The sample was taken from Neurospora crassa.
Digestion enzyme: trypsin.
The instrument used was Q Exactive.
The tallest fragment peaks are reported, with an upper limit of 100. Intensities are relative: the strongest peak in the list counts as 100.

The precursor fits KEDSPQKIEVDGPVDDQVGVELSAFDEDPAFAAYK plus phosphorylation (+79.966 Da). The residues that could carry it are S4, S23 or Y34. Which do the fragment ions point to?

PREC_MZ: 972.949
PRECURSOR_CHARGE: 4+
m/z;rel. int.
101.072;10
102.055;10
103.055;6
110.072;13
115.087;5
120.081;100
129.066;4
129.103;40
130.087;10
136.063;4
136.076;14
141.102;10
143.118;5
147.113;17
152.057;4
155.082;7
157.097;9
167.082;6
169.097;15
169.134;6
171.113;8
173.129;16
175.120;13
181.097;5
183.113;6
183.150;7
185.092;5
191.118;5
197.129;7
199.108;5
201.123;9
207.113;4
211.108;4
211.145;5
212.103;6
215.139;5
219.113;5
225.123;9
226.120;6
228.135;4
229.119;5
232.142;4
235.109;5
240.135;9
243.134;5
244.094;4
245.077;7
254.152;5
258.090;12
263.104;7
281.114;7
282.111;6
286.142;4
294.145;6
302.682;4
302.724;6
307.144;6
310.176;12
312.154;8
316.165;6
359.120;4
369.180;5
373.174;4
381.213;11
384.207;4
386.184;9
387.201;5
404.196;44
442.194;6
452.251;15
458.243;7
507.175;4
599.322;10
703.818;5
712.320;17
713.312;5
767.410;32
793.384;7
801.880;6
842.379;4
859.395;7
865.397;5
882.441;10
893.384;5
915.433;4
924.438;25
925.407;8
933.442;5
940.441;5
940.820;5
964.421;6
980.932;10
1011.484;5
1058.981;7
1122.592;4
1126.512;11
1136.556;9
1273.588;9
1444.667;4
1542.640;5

Compatible with b15 2+ at 859.395, b17 2+ at 980.932 and b19 2+ at 1058.981: S4. Not compatible: S23. There is a fit between y2 at 310.176, y4 at 452.251 and y7 at 767.410 and S4, and none between y2 at 310.176, y4 at 452.251 and y7 at 767.410 and Y34. Site: S4. Peptide: KEDS[+79.9663]PQKIEVDGPVDDQVGVELSAFDEDPAFAAYK.

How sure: 0.99
Interpreted peaks:
mz,ion
120.081,imm(F)
129.103,y1-H2O
767.410,y7
147.113,y1
452.251,y4
136.076,imm(Y)
310.176,y2
1126.512,y10
381.213,y3
980.932,b17 2+
130.087,y1-NH3
102.055,imm(E)
101.072,imm(Q)
882.441,y8
599.322,y5
240.135,b2-H2O
1273.588,y11
859.395,b15 2+
1058.981,b19 2+
458.243,internal PAFAA
316.165,internal PAF
801.880,b14 2+
442.194,b4-H3PO4
703.818,b12 2+
369.180,internal VDGP
254.152,internal GPV
1011.484,y9
865.397,y8-NH3
893.384,b7
359.120,internal DDQ
286.142,internal GVE
915.433,y17 2+
384.207,y7 2+
507.175,internal FDED
373.174,b3